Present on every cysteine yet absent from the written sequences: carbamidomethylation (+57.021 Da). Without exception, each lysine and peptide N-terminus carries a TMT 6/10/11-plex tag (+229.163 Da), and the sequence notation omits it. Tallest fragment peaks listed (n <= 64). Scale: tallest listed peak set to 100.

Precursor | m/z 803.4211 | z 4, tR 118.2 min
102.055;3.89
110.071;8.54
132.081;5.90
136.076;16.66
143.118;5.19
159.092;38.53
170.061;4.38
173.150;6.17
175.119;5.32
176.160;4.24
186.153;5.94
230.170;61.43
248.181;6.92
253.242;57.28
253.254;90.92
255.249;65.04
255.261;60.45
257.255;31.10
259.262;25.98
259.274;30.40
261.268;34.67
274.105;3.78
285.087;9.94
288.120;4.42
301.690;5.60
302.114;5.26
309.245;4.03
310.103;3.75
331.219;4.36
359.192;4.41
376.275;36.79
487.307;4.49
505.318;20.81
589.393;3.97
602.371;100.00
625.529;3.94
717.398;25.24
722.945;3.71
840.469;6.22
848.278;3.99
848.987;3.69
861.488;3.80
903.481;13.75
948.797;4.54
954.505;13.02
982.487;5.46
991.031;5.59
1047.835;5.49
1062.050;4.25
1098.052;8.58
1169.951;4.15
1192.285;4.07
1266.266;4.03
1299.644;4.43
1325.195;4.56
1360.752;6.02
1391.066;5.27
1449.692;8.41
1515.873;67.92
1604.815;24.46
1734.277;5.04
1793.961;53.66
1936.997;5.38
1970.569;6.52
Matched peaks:
  376.275 y1 +K
  505.318 y2 +E
  602.371 y3 +P
  301.690 y3++
  717.398 y4 +D
  903.481 y5 +W
  1515.873 b9
  1793.961 b11 +YD
  954.505 b12++ +N
  1098.052 b15++ +TEG
  487.307 y2-H2O
  288.120 int. TEG
  102.055 immonium E
  136.076 immonium Y
  159.092 immonium W
  230.170 whole tag
Top candidate: KRPVCLSTDYDNTEGLWDPEK
Estimated probability: 90%
Runners-up: none in contention
Calculated mass: 3209.6635 Da
Error: -2.6 ppm
Bonds covered: 9 of 20
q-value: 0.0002
Measured neutral mass: 3209.655 Da

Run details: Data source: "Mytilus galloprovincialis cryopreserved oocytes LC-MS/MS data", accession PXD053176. The origin of the sample is Mytilus galloprovincialis. Conditions of this sample: material: oocytes; multiplexed conditions: seawater control, DMSO 1.5 M, ethylene glycol 1.5 M, each cryoprotectant with flash freezing or monitored slow freezing; fraction: 5. enzyme=trypsin. Note that the instrument was LTQ Orbitrap Elite.